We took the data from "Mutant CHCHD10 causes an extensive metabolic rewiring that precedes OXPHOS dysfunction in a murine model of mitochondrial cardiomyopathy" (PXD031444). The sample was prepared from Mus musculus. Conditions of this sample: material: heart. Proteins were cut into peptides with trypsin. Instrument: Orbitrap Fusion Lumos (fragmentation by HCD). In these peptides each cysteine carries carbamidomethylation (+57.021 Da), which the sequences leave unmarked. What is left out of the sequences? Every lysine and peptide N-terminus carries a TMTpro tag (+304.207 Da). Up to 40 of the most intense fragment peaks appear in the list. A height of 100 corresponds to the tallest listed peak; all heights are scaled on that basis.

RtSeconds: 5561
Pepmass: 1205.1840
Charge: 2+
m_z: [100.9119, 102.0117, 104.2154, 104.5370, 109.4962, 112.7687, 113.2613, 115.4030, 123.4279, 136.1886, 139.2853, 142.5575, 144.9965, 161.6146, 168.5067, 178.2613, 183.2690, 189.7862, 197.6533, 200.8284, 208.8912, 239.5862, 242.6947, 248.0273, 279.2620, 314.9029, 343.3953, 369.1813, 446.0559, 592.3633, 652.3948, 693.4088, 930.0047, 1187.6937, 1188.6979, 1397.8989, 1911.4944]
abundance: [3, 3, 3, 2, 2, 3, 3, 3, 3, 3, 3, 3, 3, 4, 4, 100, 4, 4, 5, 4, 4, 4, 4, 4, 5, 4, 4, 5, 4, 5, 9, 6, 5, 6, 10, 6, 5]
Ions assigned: [(652.3948, "y4"), (1187.6937, "y9"), (592.3633, "b3 +TSV"), (693.4088, "b4 +T")]
Rank 1: TSVTLTWEPPLLDGGSK - 0.90
Modifications: only the fixed ones; Theoretical neutral mass: 2408.3448 Da; Explained intensity: 11%; Cleavages seen: 4 of 16; Protein: Titin (Ttn, A2ASS6); Position in protein: 23755-23771; Measured neutral mass: 2408.353 Da